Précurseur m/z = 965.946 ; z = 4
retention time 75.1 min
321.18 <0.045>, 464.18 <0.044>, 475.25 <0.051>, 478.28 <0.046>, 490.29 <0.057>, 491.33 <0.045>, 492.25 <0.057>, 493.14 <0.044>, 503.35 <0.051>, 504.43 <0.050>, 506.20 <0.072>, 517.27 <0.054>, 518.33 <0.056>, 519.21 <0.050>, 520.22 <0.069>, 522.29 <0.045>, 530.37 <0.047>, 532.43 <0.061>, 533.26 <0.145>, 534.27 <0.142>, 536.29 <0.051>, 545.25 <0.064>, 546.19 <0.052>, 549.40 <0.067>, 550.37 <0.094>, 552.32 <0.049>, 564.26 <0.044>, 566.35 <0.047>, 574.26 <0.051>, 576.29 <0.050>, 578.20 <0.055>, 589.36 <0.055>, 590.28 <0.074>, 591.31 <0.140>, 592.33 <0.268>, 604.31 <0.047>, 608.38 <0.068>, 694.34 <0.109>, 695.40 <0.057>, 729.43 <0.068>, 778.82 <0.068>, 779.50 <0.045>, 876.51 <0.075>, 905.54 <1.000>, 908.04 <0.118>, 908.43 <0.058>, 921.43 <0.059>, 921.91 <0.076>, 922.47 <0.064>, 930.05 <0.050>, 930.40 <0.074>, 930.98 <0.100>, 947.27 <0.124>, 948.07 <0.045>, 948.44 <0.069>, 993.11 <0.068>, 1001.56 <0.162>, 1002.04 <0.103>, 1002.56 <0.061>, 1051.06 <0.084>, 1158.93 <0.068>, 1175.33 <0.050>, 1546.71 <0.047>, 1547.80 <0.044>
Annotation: 321.18 y3, 475.25 y5-18, 533.26 y6-17, 550.37 y6, 694.34 y8, 695.40 y8 isotope, 729.43 b6, 876.51 b7, 930.40 b15^2, 1001.56 y21^2, 1546.71 b12, 1547.80 b12 isotope
Peptide call: VRPVYNFFEC[Trioxidation]ENPSEPFGASVTIDGVTYGSGTASSK, very low, 35%
Measured neutral mass: 3859.755 Da

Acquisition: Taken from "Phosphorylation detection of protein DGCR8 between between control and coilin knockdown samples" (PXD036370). Organism(s): Homo sapiens. Sample details: material: DGCR8 protein gel band; genotype: coilin knockdown; extract: in-gel tryptic digest. The protease used was trypsin. The spectra come from Orbitrap Fusion, and fragmentation was by CID. Expect fragment mass errors of up to 0.5 m/z.